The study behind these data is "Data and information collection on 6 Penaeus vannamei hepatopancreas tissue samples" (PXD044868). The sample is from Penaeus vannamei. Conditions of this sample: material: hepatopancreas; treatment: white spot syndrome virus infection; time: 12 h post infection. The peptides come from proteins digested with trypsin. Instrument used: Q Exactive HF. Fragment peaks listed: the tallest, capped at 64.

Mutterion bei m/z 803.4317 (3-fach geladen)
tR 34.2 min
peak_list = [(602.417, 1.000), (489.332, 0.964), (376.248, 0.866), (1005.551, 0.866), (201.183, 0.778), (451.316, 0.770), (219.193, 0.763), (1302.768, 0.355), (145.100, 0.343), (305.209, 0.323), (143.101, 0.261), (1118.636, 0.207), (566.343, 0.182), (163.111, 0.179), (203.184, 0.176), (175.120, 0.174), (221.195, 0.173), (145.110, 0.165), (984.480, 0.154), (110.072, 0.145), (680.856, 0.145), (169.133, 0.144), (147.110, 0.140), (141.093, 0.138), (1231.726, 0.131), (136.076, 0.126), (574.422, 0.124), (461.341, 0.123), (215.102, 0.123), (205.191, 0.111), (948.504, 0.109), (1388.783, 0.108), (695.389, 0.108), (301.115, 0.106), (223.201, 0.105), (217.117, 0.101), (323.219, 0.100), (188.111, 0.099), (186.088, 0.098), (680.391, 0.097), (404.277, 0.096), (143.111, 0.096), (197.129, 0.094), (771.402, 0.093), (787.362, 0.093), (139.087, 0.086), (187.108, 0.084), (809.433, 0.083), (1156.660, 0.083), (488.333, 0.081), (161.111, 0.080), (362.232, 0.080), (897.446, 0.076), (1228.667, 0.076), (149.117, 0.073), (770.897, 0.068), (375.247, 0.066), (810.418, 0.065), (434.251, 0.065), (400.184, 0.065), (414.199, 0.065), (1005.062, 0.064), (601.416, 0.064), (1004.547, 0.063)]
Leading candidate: VDGQLVVRPYTPVSSDEDK(itraq8)
Match confidence: 0.90
Elemental formula: C98[13C]7H170N27[15N]O36 | Monoisotopic mass: 2407.2538 Da | Precursor error: +8.1 ppm | Explained intensity: 16% | Cleavages seen: 11 of 18 | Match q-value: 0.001 | From protein: NADH-cytochrome b5 reductase (C7M84_007951, A0A3R7M6V6)
Assigned peaks: immonium Y at 136.076, a2 at 187.108, b2 at 215.102, b4 at 400.184, b8++ at 434.251, y1 at 451.316, y2 at 566.343, y3 at 695.389, y4 at 810.418, y5 at 897.446, y14++ at 948.504, y6 at 984.480, y15++ at 1005.062, b11 at 1228.667